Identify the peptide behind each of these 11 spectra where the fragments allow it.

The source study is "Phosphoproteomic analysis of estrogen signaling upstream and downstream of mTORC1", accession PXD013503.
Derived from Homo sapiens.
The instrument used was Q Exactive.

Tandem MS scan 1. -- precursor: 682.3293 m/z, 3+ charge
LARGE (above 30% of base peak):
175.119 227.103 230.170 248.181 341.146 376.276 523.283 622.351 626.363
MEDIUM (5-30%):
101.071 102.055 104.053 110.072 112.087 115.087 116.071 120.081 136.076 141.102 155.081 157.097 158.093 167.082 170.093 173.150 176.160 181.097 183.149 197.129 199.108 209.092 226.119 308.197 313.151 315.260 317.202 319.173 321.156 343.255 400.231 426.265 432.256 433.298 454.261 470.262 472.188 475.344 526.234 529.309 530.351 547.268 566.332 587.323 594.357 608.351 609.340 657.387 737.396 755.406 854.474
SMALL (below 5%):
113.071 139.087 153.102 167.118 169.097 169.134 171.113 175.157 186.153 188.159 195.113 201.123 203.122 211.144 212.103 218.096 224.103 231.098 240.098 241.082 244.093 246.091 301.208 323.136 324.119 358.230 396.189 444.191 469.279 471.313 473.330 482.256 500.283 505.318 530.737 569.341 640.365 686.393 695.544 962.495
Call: [+229.1629]-SHS[+79.9663]VPENMVEPPLSGR, 99%
Peak assignments: 102.055 [imm. E]; 104.053 [imm. M]; 110.072 [imm. H]; 112.087 [imm. R-NH3]; 158.093 [y1-NH3]; 175.119 [y1]; 230.170 [cleaved tag]; 308.197 [internal PPL]; 317.202 [b1]; 319.173 [y3]; 323.136 [internal PEN-H2O]; 341.146 [internal PEN]; 426.265 [a2]; 432.256 [y4]; 454.261 [b2]; 472.188 [internal PENM]; 523.283 [b3-H3PO4]; 529.309 [y5]; 530.737 [b7++]; 547.268 [b8-H3PO4++]; 608.351 [y6-H2O]; 609.340 [y6-NH3]; 622.351 [b4-H3PO4]; 626.363 [y6]; 737.396 [y7-H2O]; 755.406 [y7]; 854.474 [y8]; 962.495 [b7-H3PO4]

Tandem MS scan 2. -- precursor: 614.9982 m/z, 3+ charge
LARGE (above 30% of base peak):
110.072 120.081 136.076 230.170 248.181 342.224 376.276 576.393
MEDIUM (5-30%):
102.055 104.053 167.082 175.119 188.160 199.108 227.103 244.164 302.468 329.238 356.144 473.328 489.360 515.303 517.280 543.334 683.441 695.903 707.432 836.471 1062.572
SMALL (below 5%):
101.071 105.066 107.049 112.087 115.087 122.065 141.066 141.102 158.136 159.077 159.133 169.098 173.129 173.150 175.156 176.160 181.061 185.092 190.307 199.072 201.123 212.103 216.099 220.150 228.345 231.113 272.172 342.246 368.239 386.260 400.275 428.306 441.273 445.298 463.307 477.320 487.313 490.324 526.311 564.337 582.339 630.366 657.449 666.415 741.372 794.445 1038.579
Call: [+229.1629]-TRIT[+79.9663]PEEMSLK[+229.1629], 99%
Peak assignments: 102.055 [imm. E]; 104.053 [imm. M]; 112.087 [imm. R-NH3]; 230.170 [cleaved tag]; 244.164 [b2++]; 342.224 [b4-H3PO4++]; 356.144 [internal PEE]; 376.276 [y1]; 489.360 [y2]; 576.393 [y3]; 582.339 [precursor-H3PO4+++]; 683.441 [b4-H3PO4]; 707.432 [y4]; 836.471 [y5]; 1038.579 [b7-H3PO4]; 1062.572 [y7]

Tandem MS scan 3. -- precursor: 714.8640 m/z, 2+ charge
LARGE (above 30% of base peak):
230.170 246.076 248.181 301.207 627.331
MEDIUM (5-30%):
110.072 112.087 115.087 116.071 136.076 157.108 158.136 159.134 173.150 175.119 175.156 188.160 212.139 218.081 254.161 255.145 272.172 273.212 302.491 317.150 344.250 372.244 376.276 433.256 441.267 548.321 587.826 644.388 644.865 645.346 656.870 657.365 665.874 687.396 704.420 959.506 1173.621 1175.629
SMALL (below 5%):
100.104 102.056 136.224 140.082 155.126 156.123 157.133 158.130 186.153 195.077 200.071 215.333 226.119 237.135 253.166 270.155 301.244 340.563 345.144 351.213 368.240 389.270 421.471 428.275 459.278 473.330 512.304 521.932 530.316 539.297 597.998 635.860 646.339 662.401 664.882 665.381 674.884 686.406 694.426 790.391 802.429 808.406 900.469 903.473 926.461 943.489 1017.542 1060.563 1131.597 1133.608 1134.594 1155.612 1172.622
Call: [+229.1629]-AAS[+79.9663]ADYLRPR, 99%
Peak assignments: 112.087 [imm. R-NH3]; 136.076 [imm. Y]; 157.108 [y1-H2O]; 175.119 [y1]; 230.170 [cleaved tag]; 254.161 [y2-H2O]; 255.145 [y2-NH3]; 272.172 [y2]; 273.212 [a1]; 301.207 [b1]; 344.250 [a2]; 372.244 [b2]; 428.275 [y3]; 433.256 [internal YLR]; 441.267 [b3-H3PO4]; 512.304 [b4-H3PO4]; 530.316 [internal YLRP]; 627.331 [b5-H3PO4]; 665.874 [precursor-H3PO4++]; 687.396 [y5-NH3]; 704.420 [y5]; 790.391 [b6-H3PO4]; 903.473 [b7-H3PO4]; 959.506 [y8-H3PO4]

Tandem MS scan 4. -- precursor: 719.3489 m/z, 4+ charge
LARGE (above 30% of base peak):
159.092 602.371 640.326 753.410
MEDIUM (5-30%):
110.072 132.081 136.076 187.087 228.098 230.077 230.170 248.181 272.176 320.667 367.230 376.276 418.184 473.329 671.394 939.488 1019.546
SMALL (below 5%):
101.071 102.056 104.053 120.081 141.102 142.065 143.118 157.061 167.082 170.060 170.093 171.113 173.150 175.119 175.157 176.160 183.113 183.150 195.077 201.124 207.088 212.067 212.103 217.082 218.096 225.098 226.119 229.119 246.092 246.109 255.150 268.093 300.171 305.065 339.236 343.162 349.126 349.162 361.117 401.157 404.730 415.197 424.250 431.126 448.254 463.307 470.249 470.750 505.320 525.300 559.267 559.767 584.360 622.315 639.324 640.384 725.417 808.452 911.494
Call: not identified

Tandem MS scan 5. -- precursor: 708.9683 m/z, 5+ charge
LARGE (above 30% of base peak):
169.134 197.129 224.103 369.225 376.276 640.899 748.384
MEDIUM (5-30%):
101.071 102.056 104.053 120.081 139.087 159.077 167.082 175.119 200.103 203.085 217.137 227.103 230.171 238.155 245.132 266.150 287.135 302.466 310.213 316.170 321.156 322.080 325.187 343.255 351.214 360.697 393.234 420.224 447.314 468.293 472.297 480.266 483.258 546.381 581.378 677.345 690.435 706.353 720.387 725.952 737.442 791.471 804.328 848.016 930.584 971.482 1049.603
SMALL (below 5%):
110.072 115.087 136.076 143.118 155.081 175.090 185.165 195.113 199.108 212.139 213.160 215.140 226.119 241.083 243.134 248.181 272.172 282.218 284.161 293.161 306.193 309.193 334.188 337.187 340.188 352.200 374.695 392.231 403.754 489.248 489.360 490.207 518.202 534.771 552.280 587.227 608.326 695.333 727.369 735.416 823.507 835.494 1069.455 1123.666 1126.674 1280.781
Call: unidentified

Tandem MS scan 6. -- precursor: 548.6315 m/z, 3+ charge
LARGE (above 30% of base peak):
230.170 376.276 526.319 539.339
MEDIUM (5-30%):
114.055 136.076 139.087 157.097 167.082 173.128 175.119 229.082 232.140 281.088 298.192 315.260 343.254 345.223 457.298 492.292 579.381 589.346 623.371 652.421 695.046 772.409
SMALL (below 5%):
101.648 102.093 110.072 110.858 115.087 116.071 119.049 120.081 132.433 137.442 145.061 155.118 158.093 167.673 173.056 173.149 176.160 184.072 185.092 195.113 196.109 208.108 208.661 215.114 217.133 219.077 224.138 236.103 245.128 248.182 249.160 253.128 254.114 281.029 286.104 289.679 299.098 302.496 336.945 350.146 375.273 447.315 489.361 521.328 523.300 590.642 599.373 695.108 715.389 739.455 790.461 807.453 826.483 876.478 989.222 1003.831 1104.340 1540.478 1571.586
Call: [+229.1629]-LNS[+79.9663]PPSSIYK[+229.1629], 99%
Peak assignments: 136.076 [imm. Y]; 157.097 [internal PS-CO]; 167.082 [internal PS-H2O]; 185.092 [internal PS]; 195.113 [internal PP]; 230.170 [cleaved tag]; 315.260 [a1]; 343.254 [b1]; 376.276 [y1]; 457.298 [b2]; 521.328 [y2-H2O]; 526.319 [b3-H3PO4]; 539.339 [y2]; 623.371 [b4-H3PO4]; 652.421 [y3]; 739.455 [y4]; 807.453 [b6-H3PO4]; 826.483 [y5]

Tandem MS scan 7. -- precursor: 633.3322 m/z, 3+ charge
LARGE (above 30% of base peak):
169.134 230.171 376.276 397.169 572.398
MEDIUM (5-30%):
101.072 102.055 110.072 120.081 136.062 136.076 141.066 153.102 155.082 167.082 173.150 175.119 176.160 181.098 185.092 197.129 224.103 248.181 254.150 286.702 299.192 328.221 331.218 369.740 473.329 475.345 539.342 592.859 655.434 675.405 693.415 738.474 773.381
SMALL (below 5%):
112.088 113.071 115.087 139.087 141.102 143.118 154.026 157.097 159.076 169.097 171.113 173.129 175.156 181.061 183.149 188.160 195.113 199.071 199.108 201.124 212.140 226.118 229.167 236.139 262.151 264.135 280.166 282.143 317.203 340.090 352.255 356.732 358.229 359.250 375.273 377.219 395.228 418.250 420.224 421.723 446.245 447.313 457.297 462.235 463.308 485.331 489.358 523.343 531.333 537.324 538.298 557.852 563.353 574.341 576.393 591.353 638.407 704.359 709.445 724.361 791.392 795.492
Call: [+229.1629]-S[+79.9663]PPLSPVGTT[+79.9663]PVK[+229.1629], 85% / [+229.1629]-SPPLS[+79.9663]PVGTT[+79.9663]PVK[+229.1629], 5%
Peak assignments (best match): 230.171 [cleaved tag]; 254.150 [internal PVG]; 286.702 [y3++]; 328.221 [y4-H3PO4++]; 340.090 [internal GTT[+79.9663]]; 359.250 [y1-NH3]; 376.276 [y1]; 395.228 [internal PPLS]; 397.169 [b1]; 475.345 [y2]; 572.398 [y3]; 591.353 [internal PPLSPV]; 655.434 [y4-H3PO4]; 693.415 [b5-H3PO4]; 704.359 [b4]; 773.381 [b5-H2O]; 791.392 [b5]

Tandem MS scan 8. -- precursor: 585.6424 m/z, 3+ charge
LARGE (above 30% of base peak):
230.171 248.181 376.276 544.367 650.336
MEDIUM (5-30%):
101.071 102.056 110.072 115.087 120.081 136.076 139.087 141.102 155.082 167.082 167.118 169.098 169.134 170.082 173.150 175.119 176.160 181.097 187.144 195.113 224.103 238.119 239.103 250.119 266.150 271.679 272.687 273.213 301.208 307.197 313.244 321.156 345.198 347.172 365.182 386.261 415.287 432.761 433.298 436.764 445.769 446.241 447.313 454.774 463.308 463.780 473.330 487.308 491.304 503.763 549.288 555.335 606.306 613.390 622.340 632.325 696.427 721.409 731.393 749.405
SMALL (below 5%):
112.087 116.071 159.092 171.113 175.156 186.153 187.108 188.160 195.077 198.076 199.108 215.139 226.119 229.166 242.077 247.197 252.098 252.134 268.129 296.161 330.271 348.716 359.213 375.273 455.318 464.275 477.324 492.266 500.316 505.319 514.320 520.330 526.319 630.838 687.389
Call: [+229.1629]-DFGTVPPTS[+79.9663]PAK[+229.1629], 95%
Peak assignments: 120.081 [imm. F]; 230.171 [cleaved tag]; 272.687 [y3++]; 296.161 [internal PPT]; 307.197 [y4-H3PO4++]; 345.198 [b1]; 376.276 [y1]; 447.313 [y2]; 454.774 [y7-H3PO4++]; 464.275 [a2]; 492.266 [b2]; 503.763 [y7++]; 544.367 [y3]; 549.288 [b3]; 613.390 [y4-H3PO4]; 622.340 [a4]; 650.336 [b4]; 721.409 [a5]; 731.393 [b5-H2O]; 749.405 [b5]

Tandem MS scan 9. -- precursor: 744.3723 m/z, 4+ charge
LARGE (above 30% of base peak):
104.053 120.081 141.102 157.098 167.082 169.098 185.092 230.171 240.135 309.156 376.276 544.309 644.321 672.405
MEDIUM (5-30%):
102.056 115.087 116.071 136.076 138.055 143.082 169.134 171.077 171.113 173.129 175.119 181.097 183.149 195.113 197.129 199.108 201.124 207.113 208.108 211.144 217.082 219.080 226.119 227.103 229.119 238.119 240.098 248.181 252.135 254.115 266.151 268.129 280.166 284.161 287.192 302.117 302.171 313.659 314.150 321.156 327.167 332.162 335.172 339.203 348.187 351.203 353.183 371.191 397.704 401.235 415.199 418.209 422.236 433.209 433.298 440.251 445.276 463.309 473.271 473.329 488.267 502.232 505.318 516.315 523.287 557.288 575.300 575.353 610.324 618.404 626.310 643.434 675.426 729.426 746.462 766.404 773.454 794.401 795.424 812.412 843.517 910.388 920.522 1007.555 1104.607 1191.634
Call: no confident match

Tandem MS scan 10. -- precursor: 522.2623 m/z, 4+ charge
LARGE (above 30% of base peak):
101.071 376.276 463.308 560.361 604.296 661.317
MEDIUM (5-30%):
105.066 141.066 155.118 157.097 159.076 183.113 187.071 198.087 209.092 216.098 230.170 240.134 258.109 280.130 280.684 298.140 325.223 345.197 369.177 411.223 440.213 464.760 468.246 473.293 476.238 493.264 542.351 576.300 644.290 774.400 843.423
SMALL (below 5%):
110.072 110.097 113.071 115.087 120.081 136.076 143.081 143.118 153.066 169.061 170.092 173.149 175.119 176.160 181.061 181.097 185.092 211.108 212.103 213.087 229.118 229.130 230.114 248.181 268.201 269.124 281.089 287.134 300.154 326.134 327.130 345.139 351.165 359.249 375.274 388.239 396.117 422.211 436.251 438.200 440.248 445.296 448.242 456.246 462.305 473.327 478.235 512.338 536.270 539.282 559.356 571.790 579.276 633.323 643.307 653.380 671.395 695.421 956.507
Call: [+229.1629]-DMQGLS[+79.9663]LDAASQPSK[+229.1629], 98%
Peak assignments: 101.071 [imm. Q]; 115.087 [internal AA-CO]; 141.066 [internal AS-H2O]; 143.081 [internal AA]; 157.097 [internal PS-CO]; 159.076 [internal AS]; 185.092 [internal PS]; 187.071 [internal DA]; 198.087 [internal SQ-H2O]; 212.103 [internal AAS-H2O]; 216.098 [internal SQ]; 229.118 [internal LD]; 230.114 [internal AAS]; 230.170 [cleaved tag]; 258.109 [internal DAA]; 269.124 [internal ASQ-H2O]; 280.684 [y3++]; 281.089 [internal LS[+79.9663]]; 287.134 [internal ASQ]; 300.154 [internal LDA]; 345.139 [internal DAAS]; 345.197 [b1]; 359.249 [y1-NH3]; 376.276 [y1]; 396.117 [internal S[+79.9663]LD]; 445.296 [y2-H2O]; 448.242 [a2]; 463.308 [y2]; 476.238 [b2]; 542.351 [y3-H2O]; 560.361 [y3]; 576.300 [a3]; 604.296 [b3]; 633.323 [a4]; 643.307 [b4-H2O]; 644.290 [b4-NH3]; 661.317 [b4]; 671.395 [y4-NH3]; 774.400 [b5]; 843.423 [b6-H3PO4]; 956.507 [b7-H3PO4]

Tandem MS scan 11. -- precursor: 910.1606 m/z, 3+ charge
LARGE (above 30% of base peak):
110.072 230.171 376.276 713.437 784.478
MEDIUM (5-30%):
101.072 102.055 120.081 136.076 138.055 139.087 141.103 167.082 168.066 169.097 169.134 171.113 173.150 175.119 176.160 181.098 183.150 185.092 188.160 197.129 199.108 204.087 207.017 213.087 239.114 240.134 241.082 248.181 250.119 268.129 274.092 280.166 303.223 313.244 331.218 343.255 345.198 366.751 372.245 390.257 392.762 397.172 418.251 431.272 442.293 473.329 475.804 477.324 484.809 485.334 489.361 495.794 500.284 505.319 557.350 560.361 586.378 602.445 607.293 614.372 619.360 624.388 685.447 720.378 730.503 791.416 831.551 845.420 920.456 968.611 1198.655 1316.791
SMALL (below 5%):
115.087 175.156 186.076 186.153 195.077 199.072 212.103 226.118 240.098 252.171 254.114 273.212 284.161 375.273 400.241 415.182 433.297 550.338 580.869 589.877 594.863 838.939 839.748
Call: no reliable match